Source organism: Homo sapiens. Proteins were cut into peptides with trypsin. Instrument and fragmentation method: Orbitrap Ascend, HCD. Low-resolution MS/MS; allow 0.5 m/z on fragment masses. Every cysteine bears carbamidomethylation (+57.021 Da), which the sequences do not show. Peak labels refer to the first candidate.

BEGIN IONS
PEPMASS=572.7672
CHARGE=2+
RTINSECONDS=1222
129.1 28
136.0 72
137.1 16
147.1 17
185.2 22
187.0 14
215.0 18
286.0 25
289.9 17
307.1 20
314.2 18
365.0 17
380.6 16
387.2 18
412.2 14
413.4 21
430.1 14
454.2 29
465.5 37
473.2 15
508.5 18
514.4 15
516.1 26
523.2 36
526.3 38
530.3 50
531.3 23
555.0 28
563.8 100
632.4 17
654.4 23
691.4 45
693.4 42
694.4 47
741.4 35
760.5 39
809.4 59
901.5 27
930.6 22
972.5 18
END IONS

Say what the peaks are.
185.2 -> y1; 314.2 -> y2; 387.2 -> b3-NH3; 473.2 -> b4-H2O; 526.3 -> y4; 563.8 -> p-H2O²⁺; 654.4 -> y5; 741.4 -> y6; 901.5 -> y7

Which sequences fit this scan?
QDCSQLVER(+10)
Match confidence: 99%

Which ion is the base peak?
mz=563.8; ion=p-H2O²⁺; description=the whole peptide after loss of water

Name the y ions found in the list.
y1, y2, y4, y5, y6 and y7.

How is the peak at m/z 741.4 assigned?
The ion y6 gives the peak at m/z 741.4; it corresponds to the last 6 residues (SQLVER), charge 1+.